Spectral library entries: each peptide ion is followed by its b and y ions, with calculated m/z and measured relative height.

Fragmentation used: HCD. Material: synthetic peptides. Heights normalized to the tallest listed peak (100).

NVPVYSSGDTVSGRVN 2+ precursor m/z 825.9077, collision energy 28
(214.119,11) b2
(311.171,3) b3
(410.240,1) b4
(445.252,2) y4
(532.284,7) y5
(573.303,2) b5
(621.291,4) y12++
(631.352,3) y6
(660.335,1) b6
(670.826,1) y13++
(710.347,8) b14++
(719.352,100) y14++
(732.400,5) y7
(768.886,2) y15++
(847.427,2) y8
(904.448,7) y9
(991.480,9) y10
(1078.512,17) y11
(1119.532,1) b11
(1241.576,21) y12
(1340.644,3) y13
(1437.697,21) y14

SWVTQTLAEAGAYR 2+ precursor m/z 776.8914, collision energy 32
(175.119,7) y1
(274.119,100) b2
(338.182,4) y2
(369.182,1) y7++
(373.187,13) b3
(409.219,3) y3
(466.241,12) y4
(474.235,6) b4
(537.278,23) y5
(590.801,1) y11++
(602.293,1) b5
(666.321,18) y6
(703.341,1) b6
(737.358,39) y7
(816.425,1) b7
(850.442,28) y8
(887.462,1) b8
(951.489,39) y9
(1079.548,20) y10
(1144.563,1) b11
(1180.596,50) y11
(1279.664,18) y12

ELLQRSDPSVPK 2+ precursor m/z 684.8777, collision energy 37
(147.113,24) y1
(243.134,6) b2
(244.166,100) y2
(343.234,3) y3
(356.218,1) b3
(421.722,1) b7++
(430.266,1) y4
(484.277,1) b4
(527.319,13) y5
(640.378,4) b5
(727.410,2) b6
(842.437,85) b7
(939.489,1) b8
(1026.521,22) b9
(1125.590,14) b10

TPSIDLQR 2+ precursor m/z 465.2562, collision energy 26
(175.119,4) y1
(199.108,20) b2
(286.140,5) b3
(303.178,3) y2
(322.690,1) y5++
(366.206,2) y6++
(399.224,2) b4
(414.732,100) y7++
(416.262,11) y3
(514.251,3) b5
(531.289,34) y4
(627.335,1) b6
(644.373,19) y5
(731.405,63) y6
(755.393,1) b7
(828.457,9) y7

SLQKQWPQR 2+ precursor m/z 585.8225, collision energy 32
(175.119,16) y1
(201.123,20) b2
(303.178,3) y2
(329.182,11) b3
(400.230,59) y3
(421.735,8) y6++
(457.277,3) b4
(485.764,12) y7++
(542.307,5) y8++
(586.310,100) y4
(714.368,66) y5
(771.415,6) b6
(842.463,56) y6
(970.522,29) y7
(996.526,1) b8

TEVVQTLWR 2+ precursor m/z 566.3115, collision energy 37
(175.119,15) y1
(231.098,100) b2
(330.166,18) b3
(352.198,1) y5++
(361.198,9) y2
(401.732,1) y6++
(429.234,1) b4
(474.282,6) y3
(575.330,17) y4
(703.389,28) y5
(802.457,34) y6
(901.525,28) y7
(1030.568,1) y8